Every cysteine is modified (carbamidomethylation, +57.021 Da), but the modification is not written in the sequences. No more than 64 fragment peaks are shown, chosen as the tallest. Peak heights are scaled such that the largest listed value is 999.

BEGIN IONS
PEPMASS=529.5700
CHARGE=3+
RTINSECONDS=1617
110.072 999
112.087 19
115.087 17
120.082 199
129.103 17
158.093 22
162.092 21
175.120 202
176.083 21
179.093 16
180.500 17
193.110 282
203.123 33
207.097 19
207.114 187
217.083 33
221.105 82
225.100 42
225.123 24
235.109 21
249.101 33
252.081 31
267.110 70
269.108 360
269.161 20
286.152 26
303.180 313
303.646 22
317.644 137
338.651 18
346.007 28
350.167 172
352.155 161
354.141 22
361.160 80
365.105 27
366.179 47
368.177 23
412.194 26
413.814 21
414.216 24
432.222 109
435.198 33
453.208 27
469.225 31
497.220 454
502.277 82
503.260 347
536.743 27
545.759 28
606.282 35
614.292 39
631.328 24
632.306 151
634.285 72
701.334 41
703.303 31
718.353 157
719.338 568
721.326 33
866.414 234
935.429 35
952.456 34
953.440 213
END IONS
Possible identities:
  HMVEHSFSEAQ[+0.9840]GAR [90%]
PTMs: deamidation on Q11; Chemical formula: C66H99N21O23S; Precursor error: -3.9 ppm; Explained intensity: 83%; Taxon: Homo sapiens; Neutral mass: 1585.688 Da
Peak annotations:
* 110.07 = imm(H)
* 112.09 = imm(R-NH3)
* 120.08 = imm(F)
* 158.09 = y1-NH3
* 175.12 = y1
* 207.11 = int(SF-CO)
* 217.08 = int(SE)
* 225.10 = int(HS)
* 235.11 = int(SF)
* 249.10 = int(EH-H2O)
* 267.11 = int(EH)
* 269.11 = b2
* 286.15 = y3-NH3
* 303.18 = y3
* 317.64 = b5++
* 350.17 = b3-H2O
* 352.16 = b6-H2O++
* 354.14 = int(EHS)
* 361.16 = b6++
* 366.18 = int(VEH)
* 368.18 = b3
* 432.22 = y4
* 469.23 = a4
* 497.22 = b4
* 503.26 = y5
* 536.74 = y10-H2O++
* 545.76 = y10++
* 606.28 = a5
* 614.29 = y6-H2O
* 632.31 = y6
* 634.29 = b5
* 701.33 = y7-H2O
* 703.30 = b6-H2O
* 719.34 = y7
* 866.41 = y8
* 935.43 = y9-H2O
* 953.44 = y9

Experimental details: The sample comes from Homo sapiens. The peptides come from proteins digested with trypsin. The peptide ions were fragmented by HCD.